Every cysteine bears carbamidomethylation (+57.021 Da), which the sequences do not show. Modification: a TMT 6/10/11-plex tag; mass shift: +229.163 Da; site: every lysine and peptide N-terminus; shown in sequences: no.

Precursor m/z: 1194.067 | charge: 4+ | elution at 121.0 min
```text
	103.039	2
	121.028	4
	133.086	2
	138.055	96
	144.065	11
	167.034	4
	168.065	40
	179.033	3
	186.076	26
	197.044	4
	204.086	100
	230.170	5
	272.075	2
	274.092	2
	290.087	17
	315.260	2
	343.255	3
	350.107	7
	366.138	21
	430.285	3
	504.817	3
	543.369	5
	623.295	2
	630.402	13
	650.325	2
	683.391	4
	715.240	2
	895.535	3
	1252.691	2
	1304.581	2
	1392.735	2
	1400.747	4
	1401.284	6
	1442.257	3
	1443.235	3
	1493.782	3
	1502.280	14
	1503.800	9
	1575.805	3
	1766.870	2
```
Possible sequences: {"LSLSPPAIEDLLLSSNASLTCTLR plus an N-glycan near 1972 Da; its composition is open, taking the precursor as the M+1 isotope peak": "90%"}
Explained peaks: y5 (650.325) | b1 (343.255) | b2 (430.285) | b3 (543.369) | b4 (630.402) | b7 (895.535) | b10 (1252.691) | a1 (315.260) | oxonium HexNAc fragment (138.055) | oxonium HexNAc fragment (144.065) | oxonium HexNAc-2H2O (168.065) | oxonium HexNAc-H2O (186.076) | oxonium HexNAc (204.086) | oxonium HexHexNAc (366.138) | Y0 2+ (1400.747) | Y1 2+ (1502.280) | tag ion (230.170)

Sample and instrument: The sample was prepared from Equus caballus. The study asks how the salivary proteome of horses changes with acute abdominal disease, to find possible biomarkers. Saliva from diseased horses and healthy horses was labelled with TMT 6-plex and run in multiplexed sets, each containing a pooled internal standard. Sample conditions: material: saliva; mixed conditions: acute abdominal disease and healthy horses with pooled internal standard. For digestion, trypsin was used. Source instrument: Q Exactive Plus.